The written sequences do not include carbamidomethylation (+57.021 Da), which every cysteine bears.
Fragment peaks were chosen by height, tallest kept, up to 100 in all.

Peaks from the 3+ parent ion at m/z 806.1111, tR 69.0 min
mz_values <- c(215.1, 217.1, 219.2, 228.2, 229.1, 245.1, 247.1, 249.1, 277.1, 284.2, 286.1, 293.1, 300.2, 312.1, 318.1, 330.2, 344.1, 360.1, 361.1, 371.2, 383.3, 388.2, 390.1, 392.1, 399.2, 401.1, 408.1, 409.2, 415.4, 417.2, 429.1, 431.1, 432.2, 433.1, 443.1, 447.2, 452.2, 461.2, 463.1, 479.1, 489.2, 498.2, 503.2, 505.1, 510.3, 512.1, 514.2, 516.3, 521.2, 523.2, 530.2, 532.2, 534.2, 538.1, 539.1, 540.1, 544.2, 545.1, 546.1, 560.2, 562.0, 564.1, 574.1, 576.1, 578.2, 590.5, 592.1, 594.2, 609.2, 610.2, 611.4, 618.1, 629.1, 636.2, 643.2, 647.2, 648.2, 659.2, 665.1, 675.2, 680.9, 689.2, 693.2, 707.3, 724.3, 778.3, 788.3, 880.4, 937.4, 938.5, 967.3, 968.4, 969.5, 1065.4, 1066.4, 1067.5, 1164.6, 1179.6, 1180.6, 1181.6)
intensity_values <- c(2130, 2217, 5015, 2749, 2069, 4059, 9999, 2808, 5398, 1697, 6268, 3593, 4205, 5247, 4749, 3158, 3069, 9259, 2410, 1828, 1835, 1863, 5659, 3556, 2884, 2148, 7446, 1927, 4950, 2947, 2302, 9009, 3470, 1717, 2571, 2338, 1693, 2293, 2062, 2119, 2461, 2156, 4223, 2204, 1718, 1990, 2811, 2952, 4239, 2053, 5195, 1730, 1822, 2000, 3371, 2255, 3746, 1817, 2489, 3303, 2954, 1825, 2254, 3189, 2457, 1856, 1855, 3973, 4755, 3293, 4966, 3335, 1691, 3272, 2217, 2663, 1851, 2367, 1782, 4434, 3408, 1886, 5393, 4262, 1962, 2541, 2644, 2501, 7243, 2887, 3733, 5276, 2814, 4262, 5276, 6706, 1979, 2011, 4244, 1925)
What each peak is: [(217.1, "b2"), (330.2, "b3"), (443.1, "b4"), (512.1, "b5-H2O"), (530.2, "b5"), (538.1, "y4"), (609.2, "y5"), (629.1, "b6"), (680.9, "y13(2+)"), (724.3, "y14(2+) or b7-H2O"), (880.4, "y8"), (937.4, "y9"), (938.5, "y9+i"), (1065.4, "y10"), (1164.6, "y11")]
Peptide: DTLLSVLNLSPVVQGGTIAESFR [high, 99%]
Calculated mass: 2415.3009 Da; Explained intensity: 14%; Cleavages seen: 12 of 22; Source protein: Uncharacterized protein YvbT (yvbT, O32254); Residues: 8-30

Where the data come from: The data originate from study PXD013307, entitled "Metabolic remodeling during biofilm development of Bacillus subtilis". Organism: Bacillus subtilis subsp. subtilis NCIB 3610 = ATCC 6051 = DSM 10. Recorded for this sample: strain: NCIB 3610; material: pellicle biofilm cells; time: 32 h. Proteolytic enzyme: trypsin. Fragmented using HCD. Fragment masses are of low resolution, good to about 0.5 m/z.